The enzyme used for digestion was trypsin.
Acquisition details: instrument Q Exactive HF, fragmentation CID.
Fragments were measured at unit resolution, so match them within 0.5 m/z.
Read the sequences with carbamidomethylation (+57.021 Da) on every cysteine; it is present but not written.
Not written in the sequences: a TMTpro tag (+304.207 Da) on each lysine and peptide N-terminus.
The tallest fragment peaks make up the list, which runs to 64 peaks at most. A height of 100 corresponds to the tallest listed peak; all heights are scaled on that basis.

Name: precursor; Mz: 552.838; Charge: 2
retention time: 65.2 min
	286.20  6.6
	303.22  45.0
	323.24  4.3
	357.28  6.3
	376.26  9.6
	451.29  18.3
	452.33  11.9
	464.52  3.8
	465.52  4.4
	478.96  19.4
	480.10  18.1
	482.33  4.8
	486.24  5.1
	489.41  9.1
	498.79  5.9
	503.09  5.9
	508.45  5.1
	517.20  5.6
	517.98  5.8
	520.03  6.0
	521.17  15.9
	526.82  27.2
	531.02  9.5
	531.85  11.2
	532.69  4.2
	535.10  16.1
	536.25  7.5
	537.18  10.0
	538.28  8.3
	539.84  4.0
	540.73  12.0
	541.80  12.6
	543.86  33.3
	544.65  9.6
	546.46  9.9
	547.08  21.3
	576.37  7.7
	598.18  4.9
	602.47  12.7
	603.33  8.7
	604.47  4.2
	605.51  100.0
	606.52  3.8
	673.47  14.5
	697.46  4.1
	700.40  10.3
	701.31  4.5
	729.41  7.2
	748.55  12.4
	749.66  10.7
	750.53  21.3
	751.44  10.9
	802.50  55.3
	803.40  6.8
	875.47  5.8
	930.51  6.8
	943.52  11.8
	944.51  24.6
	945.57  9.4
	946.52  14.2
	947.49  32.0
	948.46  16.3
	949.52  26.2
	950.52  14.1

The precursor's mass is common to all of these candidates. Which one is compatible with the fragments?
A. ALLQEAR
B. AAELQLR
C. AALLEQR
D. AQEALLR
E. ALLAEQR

Chosen: E (ALLAEQR). Matches among the b and y ions: 6 for A, 4 for B, 6 for C, 3 for D and 9 for E.

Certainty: high, 95%
Assigned peaks: 286.20 -> y2-NH3+; 303.22 -> y2+; 376.26 -> b1+; 486.24 -> y4-NH3+; 489.41 -> b2+; 543.86 -> parent-H2O++; 602.47 -> b3+; 673.47 -> b4+; 729.41 -> y6+; 802.50 -> b5+; 803.40 -> b5+ 13C; 930.51 -> b6+